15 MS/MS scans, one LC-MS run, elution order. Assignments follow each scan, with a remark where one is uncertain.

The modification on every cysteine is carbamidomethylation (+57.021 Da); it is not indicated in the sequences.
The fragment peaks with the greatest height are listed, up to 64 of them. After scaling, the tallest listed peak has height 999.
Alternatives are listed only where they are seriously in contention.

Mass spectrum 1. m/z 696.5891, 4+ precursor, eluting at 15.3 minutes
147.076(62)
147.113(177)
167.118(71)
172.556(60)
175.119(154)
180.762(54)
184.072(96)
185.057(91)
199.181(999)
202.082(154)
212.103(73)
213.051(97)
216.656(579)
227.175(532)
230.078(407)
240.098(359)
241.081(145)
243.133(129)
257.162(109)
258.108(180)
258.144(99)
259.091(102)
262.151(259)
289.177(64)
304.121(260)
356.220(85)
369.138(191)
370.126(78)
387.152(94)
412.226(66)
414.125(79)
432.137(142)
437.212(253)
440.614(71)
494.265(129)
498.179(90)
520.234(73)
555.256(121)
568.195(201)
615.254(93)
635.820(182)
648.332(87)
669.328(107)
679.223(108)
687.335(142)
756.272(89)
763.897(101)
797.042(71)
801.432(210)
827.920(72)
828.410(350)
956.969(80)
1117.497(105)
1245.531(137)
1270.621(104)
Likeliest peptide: ILEQEEEEEQAGKPGEPNKKEESR
Reliability: strong
Modified residues: none; Mass error: +0.6 ppm; Matched intensity: 36%; Residues whose order the peaks leave open: Q4-E7, A11-K13, P14-E16, P17-K19
What each peak is:
m/z 175.119: y1
m/z 199.181: a2
m/z 227.175: b2
m/z 257.162: internal AGK
m/z 262.151: y2
m/z 356.220: b3
m/z 369.138: internal EQE-H2O
m/z 387.152: internal EQE
m/z 494.265: y8++
m/z 520.234: y4
m/z 635.820: y11++
m/z 648.332: y5
m/z 763.897: y14++
m/z 827.920: y15++
m/z 956.969: y17++
m/z 1270.621: y11

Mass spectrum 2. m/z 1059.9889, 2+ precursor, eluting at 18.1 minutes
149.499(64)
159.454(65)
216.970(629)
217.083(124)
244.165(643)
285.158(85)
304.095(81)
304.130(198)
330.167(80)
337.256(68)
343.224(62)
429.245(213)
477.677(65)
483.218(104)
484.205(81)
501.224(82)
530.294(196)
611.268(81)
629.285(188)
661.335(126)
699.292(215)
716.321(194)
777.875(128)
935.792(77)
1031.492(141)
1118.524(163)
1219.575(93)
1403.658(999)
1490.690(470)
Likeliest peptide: SELGNQSPSTSNQQMTGQPK
Reliability: very strong
Modified residues: none; Mass error: -0.7 ppm; Matched intensity: 72%; Residues whose order the peaks leave open: S1-E2, G4-Q6, P8-S9, N12-Q14, G17-Q18, P19-K20
What each peak is:
m/z 217.083: b2
m/z 244.165: y2
m/z 285.158: internal LGN
m/z 330.167: b3
m/z 429.245: y4
m/z 483.218: b5-H2O
m/z 484.205: b5-NH3
m/z 530.294: y5
m/z 629.285: b6
m/z 661.335: y6
m/z 699.292: b7-NH3
m/z 716.321: b7
m/z 1031.492: y9
m/z 1118.524: y10
m/z 1219.575: y11
m/z 1403.658: y13
m/z 1490.690: y14

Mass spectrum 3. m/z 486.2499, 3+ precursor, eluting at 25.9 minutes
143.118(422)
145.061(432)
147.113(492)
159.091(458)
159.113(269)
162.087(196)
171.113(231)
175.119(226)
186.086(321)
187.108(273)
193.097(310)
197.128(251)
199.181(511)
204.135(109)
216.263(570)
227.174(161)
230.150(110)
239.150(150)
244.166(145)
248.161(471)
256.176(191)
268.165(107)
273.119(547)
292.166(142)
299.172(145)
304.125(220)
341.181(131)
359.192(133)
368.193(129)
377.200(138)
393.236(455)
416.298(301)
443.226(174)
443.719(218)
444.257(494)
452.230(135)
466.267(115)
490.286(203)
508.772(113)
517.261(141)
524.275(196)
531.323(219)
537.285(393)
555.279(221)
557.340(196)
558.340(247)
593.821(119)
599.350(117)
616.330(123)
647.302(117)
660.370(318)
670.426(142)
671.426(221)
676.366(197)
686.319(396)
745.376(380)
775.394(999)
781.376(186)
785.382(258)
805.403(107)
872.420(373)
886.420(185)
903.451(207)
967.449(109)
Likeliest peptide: VRHMQEWLETK
Reliability: very strong
Modified residues: none; Mass error: -1.0 ppm; Matched intensity: 23%; Residues whose order the peaks leave open: V1-R2
What each peak is:
m/z 147.113: y1
m/z 159.091: imm(W)
m/z 230.150: y2-H2O
m/z 239.150: b2-NH3
m/z 248.161: y2
m/z 256.176: b2
m/z 359.192: y3-H2O
m/z 377.200: y3
m/z 393.236: b3
m/z 490.286: y4
m/z 524.275: b4
m/z 647.302: b10-NH3++
m/z 676.366: y5
m/z 781.376: b6
m/z 805.403: y6
m/z 967.449: b7

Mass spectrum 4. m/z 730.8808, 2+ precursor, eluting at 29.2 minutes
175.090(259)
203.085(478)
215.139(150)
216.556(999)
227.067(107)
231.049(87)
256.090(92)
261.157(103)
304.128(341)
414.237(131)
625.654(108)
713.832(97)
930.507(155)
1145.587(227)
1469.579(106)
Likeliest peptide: AMISQSQIQNVNK
Reliability: strong
Modified residues: none; Mass error: +1.2 ppm; Matched intensity: 35%; Residues whose order the peaks leave open: A1-M2, S4-Q5, S6-V11, N12-K13
What each peak is:
m/z 175.090: a2
m/z 203.085: b2
m/z 261.157: y2
m/z 930.507: y8
m/z 1145.587: y10

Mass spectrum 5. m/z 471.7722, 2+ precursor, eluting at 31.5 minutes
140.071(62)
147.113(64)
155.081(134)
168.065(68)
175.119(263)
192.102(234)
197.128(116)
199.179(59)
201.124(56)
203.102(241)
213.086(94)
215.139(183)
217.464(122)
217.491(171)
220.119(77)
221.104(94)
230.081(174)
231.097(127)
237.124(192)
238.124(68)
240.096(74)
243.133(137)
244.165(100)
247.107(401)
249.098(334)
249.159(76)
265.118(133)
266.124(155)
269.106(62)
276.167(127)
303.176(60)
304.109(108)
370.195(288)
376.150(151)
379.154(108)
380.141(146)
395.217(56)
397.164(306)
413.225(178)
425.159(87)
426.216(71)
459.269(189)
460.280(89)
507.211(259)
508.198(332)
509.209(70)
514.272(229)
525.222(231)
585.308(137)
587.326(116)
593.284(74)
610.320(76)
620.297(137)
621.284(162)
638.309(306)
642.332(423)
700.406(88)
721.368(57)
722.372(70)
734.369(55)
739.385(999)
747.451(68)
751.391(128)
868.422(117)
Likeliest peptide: ELLQGVGAR
Reliability: strong
Modified residues: none; Mass error: +0.4 ppm; Matched intensity: 11%; Residues whose order the peaks leave open: E1-L2, G5-V6, G7-A8
What each peak is:
m/z 175.119: y1
m/z 215.139: a2
m/z 243.133: b2
m/z 303.176: y3
m/z 459.269: y5
m/z 587.326: y6
m/z 700.406: y7
m/z 751.391: b8-NH3
Probably co-isolated: QHMQLLYTEPGATHTR [z=4] - b2 266.124, y2 276.167, b3 397.164, y3 413.225, y4 514.272, b4 525.222, y5 585.308, b5 638.309, y6 642.332, y7 739.385, y8 868.422

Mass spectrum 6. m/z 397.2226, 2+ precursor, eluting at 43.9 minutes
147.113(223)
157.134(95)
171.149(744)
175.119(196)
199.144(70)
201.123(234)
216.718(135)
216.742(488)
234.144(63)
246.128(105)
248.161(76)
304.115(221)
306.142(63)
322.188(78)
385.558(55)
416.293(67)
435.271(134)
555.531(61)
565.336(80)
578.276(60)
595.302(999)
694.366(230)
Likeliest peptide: VVMAAFR
Reliability: strong
Modified residues: none; Mass error: -1.2 ppm; Matched intensity: 53%; Residues whose order the peaks leave open: M3-A5
What each peak is:
m/z 171.149: a2
m/z 175.119: y1
m/z 199.144: b2
m/z 322.188: y2
m/z 578.276: y5-NH3
m/z 595.302: y5
m/z 694.366: y6

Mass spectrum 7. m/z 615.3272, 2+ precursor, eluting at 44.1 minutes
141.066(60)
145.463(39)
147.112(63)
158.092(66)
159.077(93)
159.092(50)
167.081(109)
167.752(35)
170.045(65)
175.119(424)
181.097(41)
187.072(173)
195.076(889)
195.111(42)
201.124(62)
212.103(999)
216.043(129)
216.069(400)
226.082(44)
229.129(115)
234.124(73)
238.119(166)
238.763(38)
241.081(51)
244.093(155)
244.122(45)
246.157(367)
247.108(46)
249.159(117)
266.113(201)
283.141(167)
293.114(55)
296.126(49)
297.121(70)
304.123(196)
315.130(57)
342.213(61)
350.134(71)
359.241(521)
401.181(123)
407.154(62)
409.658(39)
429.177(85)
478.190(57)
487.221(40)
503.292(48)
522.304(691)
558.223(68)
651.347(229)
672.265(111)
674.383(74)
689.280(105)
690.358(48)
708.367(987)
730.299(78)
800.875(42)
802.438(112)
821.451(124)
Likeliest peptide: ENALQDTVLAR
Reliability: very strong
Modified residues: none; Mass error: -1.1 ppm; Matched intensity: 22%; Residues whose order the peaks leave open: E1-N2, D6-V8
What each peak is:
m/z 158.092: y1-NH3
m/z 175.119: y1
m/z 226.082: b2-H2O
m/z 229.129: y2-NH3
m/z 244.093: b2
m/z 246.157: y2
m/z 297.121: b3-H2O
m/z 315.130: b3
m/z 342.213: y3-NH3
m/z 359.241: y3
m/z 674.383: y6
m/z 802.438: y7

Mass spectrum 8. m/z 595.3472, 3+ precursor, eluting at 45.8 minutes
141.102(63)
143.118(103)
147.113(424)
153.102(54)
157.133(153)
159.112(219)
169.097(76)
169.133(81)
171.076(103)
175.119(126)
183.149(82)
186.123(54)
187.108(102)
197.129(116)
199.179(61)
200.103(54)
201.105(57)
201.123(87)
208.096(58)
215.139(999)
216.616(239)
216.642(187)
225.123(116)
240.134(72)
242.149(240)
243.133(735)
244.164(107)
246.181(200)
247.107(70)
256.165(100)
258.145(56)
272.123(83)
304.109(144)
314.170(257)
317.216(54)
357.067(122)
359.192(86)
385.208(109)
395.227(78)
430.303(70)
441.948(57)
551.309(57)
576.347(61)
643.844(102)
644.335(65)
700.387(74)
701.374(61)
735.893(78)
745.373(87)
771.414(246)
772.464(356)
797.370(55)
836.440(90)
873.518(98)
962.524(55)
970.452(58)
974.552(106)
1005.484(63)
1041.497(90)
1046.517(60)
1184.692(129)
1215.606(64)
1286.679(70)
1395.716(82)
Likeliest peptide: LQASVTPLTTPVVSSKR
Reliability: strong
Modified residues: none; Mass error: -0.3 ppm; Matched intensity: 15%; Residues whose order the peaks leave open: L1-Q2, A3-T6, P7-L8, P11-V12, V13-K16
What each peak is:
m/z 175.119: y1
m/z 225.123: b2-NH3
m/z 242.149: b2
m/z 576.347: y5
m/z 772.464: y7
m/z 873.518: y8
m/z 974.552: y9
m/z 1184.692: y11
Probably co-isolated: LEAAIADAEQRGELAVK [z=3] - y1 147.113, b2 243.133, y2 246.181, b3 314.170, y3 317.216, b4 385.208, y4 430.303

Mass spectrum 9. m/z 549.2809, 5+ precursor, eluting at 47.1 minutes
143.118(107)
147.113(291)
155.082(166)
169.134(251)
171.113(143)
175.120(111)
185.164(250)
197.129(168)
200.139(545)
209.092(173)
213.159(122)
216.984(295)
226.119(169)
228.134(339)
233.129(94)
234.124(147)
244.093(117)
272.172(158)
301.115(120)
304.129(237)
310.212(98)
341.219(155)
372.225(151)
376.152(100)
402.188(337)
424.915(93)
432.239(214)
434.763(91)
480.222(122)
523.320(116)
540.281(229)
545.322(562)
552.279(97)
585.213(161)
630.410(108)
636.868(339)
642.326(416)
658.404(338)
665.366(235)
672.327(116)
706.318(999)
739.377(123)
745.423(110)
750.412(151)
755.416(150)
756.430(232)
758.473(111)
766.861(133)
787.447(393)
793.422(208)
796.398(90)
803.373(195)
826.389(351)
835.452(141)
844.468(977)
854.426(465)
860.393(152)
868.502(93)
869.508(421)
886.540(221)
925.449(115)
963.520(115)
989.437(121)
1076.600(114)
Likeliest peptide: KKPDYLPYVEDESVDDLAQHKPR
Reliability: weak
What each peak is:
m/z 175.120: y1
m/z 272.172: y2
m/z 540.281: y9++
m/z 739.377: b12++
m/z 745.423: b6

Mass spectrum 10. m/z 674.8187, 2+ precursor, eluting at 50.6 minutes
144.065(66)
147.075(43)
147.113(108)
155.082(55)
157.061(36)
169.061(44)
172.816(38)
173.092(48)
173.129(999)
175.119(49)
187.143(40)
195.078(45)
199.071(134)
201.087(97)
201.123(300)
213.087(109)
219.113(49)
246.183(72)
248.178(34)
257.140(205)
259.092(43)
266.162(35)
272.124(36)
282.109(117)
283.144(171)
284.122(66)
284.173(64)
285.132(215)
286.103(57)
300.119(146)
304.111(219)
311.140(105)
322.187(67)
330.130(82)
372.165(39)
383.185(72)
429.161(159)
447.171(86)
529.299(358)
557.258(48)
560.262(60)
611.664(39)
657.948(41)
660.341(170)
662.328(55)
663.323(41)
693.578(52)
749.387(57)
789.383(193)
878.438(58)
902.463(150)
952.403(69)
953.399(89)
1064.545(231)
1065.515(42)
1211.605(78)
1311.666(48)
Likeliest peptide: (+42.01)-TSSEIEMPGEVK
Reliability: very strong
Modified residues: acetylation on the N-terminus; Mass error: +0.0 ppm; Matched intensity: 27%; Residues whose order the peaks leave open: S2-E4, P8-E10
What each peak is:
m/z 144.065: b1
m/z 147.113: y1
m/z 213.087: b2-H2O
m/z 246.183: y2
m/z 300.119: b3-H2O
m/z 429.161: b4-H2O
m/z 447.171: b4
m/z 529.299: y5
m/z 560.262: b5
m/z 660.341: y6
m/z 789.383: y7
m/z 902.463: y8

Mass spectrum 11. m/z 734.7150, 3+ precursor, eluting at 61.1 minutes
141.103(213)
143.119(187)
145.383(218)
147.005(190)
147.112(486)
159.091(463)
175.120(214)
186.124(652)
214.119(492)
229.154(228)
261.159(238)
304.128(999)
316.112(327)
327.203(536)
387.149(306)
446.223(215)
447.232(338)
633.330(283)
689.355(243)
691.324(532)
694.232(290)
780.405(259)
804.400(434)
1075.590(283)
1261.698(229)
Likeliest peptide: NVLLHQAGEIWHISASPSDK
Reliability: strong
Modified residues: none; Mass error: +0.1 ppm; Matched intensity: 50%; Residues whose order the peaks leave open: N1-V2, L4-I10, W11-H12, S14-S16, P17-D19
What each peak is:
m/z 147.112: y1
m/z 159.091: imm(W)
m/z 186.124: a2
m/z 214.119: b2
m/z 327.203: b3
m/z 387.149: internal SPSD
m/z 446.223: y4
m/z 691.324: y7
m/z 804.400: y8
m/z 1075.590: b10

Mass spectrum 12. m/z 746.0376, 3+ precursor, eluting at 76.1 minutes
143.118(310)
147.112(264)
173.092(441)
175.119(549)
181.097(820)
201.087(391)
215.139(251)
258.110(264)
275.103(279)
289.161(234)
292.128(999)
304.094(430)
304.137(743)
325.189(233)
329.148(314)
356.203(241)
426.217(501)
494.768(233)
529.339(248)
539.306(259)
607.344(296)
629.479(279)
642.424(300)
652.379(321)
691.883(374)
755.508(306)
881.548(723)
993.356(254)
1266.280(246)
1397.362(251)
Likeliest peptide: YQLGMLHFSTQYDLLHNR
Reliability: strong
Modified residues: none; Mass error: +0.7 ppm; Matched intensity: 28%; Residues whose order the peaks leave open: Y1-Q2, L3-D13
What each peak is:
m/z 175.119: y1
m/z 275.103: b2-NH3
m/z 289.161: y2
m/z 292.128: b2
m/z 426.217: y3
m/z 539.306: y4
m/z 652.379: y5

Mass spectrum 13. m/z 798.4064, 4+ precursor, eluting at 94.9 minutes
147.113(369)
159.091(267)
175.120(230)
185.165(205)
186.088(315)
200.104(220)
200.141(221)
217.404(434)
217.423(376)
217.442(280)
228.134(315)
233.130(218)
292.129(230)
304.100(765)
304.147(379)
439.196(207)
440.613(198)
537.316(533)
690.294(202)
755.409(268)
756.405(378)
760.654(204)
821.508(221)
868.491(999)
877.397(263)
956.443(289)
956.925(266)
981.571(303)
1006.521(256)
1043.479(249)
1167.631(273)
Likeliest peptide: LRELENLIANLGTGDEMVTDQAFEDRLK
Reliability: strong
Modified residues: none; Mass error: -0.3 ppm; Matched intensity: 30%; Residues whose order the peaks leave open: L1-N6, A9-L11, G12-T13, G14-D20, Q21-L27
What each peak is:
m/z 147.113: y1
m/z 200.141: y3-NH3++
m/z 755.409: b6
m/z 868.491: b7
m/z 877.397: y15++
m/z 956.443: y17++
m/z 981.571: b8
m/z 1006.521: y8

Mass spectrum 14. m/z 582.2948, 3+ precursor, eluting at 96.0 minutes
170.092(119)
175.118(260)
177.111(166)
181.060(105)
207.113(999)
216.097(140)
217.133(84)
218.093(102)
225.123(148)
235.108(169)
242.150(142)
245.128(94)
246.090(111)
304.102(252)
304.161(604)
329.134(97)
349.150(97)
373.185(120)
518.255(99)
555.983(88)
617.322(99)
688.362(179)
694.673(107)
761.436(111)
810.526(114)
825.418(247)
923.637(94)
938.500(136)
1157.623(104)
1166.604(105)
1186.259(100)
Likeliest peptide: AYNMVDIIHAVVDER
Reliability: very strong
Modified residues: none; Mass error: +0.7 ppm; Matched intensity: 59%; Residues whose order the peaks leave open: A1-Y2, M4-V5, D6-I7, V12-D13
What each peak is:
m/z 175.118: y1
m/z 207.113: a2
m/z 218.093: internal NM-CO
m/z 235.108: b2
m/z 246.090: internal NM
m/z 304.161: y2
m/z 349.150: b3
m/z 518.255: y4
m/z 617.322: y5
m/z 688.362: y6
m/z 825.418: y7
m/z 938.500: y8
m/z 1166.604: y10

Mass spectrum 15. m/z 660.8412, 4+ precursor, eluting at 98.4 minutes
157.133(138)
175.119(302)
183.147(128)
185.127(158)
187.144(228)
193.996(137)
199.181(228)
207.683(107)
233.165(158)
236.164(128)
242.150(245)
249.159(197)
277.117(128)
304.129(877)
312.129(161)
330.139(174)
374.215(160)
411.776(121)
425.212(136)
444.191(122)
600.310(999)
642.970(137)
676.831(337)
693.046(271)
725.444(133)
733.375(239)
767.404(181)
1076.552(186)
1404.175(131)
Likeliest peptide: GGNTLTGLALNYIFENSFKPEAGAR
Reliability: strong
Modified residues: none; Mass error: +0.5 ppm; Matched intensity: 53%; Residues whose order the peaks leave open: G1-T4, L5-Y12, F14-E15, N16-K19, P20-E21, A22-A24
What each peak is:
m/z 157.133: internal LA-CO
m/z 175.119: y1
m/z 185.127: internal LA
m/z 242.150: internal GLA
m/z 277.117: internal FE
m/z 312.129: b4-H2O
m/z 330.139: b4
m/z 374.215: y4
m/z 425.212: b5-H2O
m/z 600.310: y6
m/z 676.831: y12++
m/z 733.375: y13++
m/z 767.404: b9-H2O
m/z 1076.552: y10

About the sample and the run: This one is from Bos taurus. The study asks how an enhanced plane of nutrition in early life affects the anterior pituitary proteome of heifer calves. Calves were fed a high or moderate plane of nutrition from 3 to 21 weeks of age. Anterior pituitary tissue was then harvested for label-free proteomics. Experimental condition: material: anterior pituitary; time: 21 weeks of age. Proteins were cut into peptides with trypsin. The spectra come from Q Exactive HF, and fragmentation was by HCD.